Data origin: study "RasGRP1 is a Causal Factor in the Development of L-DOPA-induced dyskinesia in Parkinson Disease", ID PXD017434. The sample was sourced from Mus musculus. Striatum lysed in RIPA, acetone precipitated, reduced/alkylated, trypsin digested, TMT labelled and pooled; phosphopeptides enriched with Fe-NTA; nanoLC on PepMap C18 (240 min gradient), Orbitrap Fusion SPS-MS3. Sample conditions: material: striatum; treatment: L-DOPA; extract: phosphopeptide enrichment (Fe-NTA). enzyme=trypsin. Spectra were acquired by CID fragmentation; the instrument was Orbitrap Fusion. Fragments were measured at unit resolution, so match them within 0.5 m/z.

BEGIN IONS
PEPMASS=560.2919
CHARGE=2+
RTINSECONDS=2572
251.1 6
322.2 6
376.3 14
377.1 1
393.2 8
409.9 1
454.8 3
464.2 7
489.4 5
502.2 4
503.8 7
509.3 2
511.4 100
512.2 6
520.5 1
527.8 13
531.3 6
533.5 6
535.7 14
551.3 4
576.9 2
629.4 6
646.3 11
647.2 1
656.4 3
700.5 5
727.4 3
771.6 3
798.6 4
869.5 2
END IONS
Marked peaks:
- b2, 251.1
- b3, 322.2
- y1, 376.3
- y1+i, 377.1
- b4, 393.2
- y7-H3PO4²⁺, 454.8
- b5, 464.2
- y2, 489.4
- y7²⁺, 503.8
- p-H3PO4²⁺, 511.4
- p-H2O²⁺, 551.3
- y4-H3PO4, 629.4
- b7-H3PO4, 646.3
- b7-H3PO4+i, 647.2
- y3, 656.4
- y5-H3PO4, 700.5
- y4, 727.4
- y6-H3PO4, 771.6
- y5, 798.6
- y6, 869.5
Candidate sequences:
- [+42.0106]-AHAAAS[+79.9663]IK[+229.1629]: confident
Calculated mass: 1118.5688 Da | Precursor mass error: +0.4 ppm | Backbone bonds with an ion: 7 of 7 | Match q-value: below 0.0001 | Measured neutral mass: 1118.569 Da | Residues whose order the peaks leave open: none